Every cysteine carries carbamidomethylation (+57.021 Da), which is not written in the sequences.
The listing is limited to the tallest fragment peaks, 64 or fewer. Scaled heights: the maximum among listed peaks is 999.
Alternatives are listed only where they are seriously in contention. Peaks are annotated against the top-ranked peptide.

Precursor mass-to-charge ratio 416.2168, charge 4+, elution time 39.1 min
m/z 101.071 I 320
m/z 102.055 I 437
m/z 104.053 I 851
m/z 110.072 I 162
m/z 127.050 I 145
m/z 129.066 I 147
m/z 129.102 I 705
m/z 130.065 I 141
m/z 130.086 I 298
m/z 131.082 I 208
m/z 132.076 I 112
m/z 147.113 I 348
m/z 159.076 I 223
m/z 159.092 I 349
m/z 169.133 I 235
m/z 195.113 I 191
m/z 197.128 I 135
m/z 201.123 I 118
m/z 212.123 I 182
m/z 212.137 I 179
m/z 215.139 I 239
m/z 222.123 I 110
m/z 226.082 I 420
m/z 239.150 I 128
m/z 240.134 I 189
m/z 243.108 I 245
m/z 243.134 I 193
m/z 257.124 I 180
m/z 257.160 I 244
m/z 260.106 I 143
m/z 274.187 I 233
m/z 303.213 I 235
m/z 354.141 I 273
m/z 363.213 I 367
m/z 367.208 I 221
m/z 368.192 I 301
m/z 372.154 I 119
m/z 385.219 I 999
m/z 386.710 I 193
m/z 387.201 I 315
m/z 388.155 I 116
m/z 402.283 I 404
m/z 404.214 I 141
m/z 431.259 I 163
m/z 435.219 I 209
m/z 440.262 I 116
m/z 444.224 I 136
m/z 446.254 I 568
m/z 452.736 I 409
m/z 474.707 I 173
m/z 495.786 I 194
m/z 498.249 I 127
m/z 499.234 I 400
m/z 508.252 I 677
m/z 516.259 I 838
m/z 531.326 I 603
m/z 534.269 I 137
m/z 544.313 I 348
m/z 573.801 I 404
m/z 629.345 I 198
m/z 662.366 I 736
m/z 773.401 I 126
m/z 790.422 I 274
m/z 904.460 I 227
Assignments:
m/z 147.113: y1+
m/z 303.213: y2+
m/z 402.283: y3+
m/z 531.326: y4+
m/z 662.366: y5+
m/z 790.422: y6+
m/z 904.460: y7+
m/z 452.736: y7++
m/z 573.801: y9++
m/z 257.160: b2+
m/z 385.219: b3+
m/z 516.259: b4+
m/z 629.345: b5+
m/z 129.102: y1-H2O+
m/z 130.086: y1-NH3+
m/z 773.401: y6-NH3+
m/z 386.710: y6-H2O++
m/z 387.201: y6-NH3++
m/z 444.224: y7-NH3++
m/z 508.252: y8-H2O++
m/z 239.150: b2-H2O+
m/z 240.134: b2-NH3+
m/z 367.208: b3-H2O+
m/z 368.192: b3-NH3+
m/z 498.249: b4-H2O+
m/z 499.234: b4-NH3+
m/z 215.139: int. LE-CO
m/z 243.108: int. NQ
m/z 243.134: int. LE
m/z 257.124: int. QQ
m/z 260.106: int. QM
m/z 101.071: imm Q
m/z 102.055: imm E
m/z 104.053: imm M
Best match: KQQMLENQMEVRK
Certainty: near certain
Modified residues: none
Chemical formula: C68H120N22O22S2
Calculated mass: 1660.8389 Da
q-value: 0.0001
Protein's organism: Homo sapiens
Measured neutral mass: 1660.838 Da
Residues the ladder does not order: K1-Q2

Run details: The specimen is from Homo sapiens. Sarkosyl-insoluble pellets dissolved in hexafluoroisopropanol, dried, reduced/alkylated in urea, digested with Lys-C then trypsin, desalted on C18/Poros R3 stage tips; label-free LC-MS/MS on Q Exactive Plus Orbitrap. The sample was digested using trypsin. Fragmentation type: HCD.